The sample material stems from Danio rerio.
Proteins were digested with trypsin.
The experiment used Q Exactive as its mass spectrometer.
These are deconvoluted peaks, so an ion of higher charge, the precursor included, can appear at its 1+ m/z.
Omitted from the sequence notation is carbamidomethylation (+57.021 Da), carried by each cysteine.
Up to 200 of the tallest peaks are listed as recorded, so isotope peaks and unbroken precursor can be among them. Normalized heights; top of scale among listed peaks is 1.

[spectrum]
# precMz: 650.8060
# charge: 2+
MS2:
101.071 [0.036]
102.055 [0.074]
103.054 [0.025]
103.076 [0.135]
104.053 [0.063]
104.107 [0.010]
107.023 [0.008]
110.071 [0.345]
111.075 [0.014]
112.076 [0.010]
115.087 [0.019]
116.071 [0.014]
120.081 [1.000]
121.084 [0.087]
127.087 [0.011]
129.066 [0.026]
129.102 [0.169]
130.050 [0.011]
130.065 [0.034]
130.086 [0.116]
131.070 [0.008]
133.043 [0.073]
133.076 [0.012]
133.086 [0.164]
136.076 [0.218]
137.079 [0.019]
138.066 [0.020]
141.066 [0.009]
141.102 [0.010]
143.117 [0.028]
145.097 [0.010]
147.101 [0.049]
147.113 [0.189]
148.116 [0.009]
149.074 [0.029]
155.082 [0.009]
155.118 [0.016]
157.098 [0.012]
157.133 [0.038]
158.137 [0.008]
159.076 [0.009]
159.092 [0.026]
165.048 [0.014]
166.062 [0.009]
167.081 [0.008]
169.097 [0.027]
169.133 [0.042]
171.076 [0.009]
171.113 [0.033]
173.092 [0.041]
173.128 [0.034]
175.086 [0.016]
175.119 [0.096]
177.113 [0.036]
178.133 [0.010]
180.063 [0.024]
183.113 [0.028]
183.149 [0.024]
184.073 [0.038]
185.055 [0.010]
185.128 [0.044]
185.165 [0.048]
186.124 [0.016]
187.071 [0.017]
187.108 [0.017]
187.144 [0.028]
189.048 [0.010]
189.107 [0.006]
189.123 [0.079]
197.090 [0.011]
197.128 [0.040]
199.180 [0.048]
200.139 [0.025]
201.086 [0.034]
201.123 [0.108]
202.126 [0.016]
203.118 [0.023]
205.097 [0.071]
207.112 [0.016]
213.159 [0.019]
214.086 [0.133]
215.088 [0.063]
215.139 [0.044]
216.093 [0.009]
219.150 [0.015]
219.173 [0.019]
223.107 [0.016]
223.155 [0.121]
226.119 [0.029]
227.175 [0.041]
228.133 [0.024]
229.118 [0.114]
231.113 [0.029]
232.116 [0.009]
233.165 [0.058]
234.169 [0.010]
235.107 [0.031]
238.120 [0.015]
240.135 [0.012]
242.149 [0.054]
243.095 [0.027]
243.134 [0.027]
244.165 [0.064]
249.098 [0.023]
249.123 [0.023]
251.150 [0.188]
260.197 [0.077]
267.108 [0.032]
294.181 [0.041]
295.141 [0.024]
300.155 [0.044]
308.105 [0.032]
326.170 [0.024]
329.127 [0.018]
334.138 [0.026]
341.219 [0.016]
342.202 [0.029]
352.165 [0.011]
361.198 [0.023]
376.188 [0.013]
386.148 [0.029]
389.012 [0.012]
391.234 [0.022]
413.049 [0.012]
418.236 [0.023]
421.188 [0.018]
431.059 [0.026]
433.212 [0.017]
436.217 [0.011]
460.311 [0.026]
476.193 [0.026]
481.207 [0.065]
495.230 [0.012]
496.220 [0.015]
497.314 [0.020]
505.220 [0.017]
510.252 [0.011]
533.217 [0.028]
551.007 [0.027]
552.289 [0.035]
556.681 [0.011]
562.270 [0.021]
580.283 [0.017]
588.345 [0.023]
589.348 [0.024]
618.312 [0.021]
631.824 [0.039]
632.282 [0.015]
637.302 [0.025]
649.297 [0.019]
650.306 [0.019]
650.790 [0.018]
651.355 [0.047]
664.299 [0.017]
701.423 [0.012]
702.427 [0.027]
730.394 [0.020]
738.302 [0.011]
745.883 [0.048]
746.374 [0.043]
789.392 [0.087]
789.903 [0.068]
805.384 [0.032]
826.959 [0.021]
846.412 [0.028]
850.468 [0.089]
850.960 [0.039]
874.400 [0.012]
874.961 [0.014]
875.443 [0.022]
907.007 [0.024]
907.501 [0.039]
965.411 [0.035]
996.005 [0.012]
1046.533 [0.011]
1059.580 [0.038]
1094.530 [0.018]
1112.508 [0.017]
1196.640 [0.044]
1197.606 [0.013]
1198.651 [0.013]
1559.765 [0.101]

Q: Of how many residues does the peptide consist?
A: Residues: 12.

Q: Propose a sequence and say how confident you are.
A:
* FGFEVGPACFIG: 99%

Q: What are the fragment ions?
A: 102.055 immonium E, 120.081 immonium F, 121.084 immonium F isotope, 133.043 immonium C(cam), 171.113 y2-H2O, 189.123 y2, 205.097 b2, 226.119 int GPA, 329.127 int PAC, 334.138 int GFE, 352.165 b3, 376.188 int FEV, 386.148 int GPAC, 421.188 int CFI, 476.193 int PACF, 481.207 b4, 496.220 y4, 562.270 b5-H2O, 637.302 b6, 805.384 b8, 965.411 b9

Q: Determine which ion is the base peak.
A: m/z 120.081, ion immonium F, the immonium ion of phenylalanine.

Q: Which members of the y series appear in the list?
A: y2 and y4.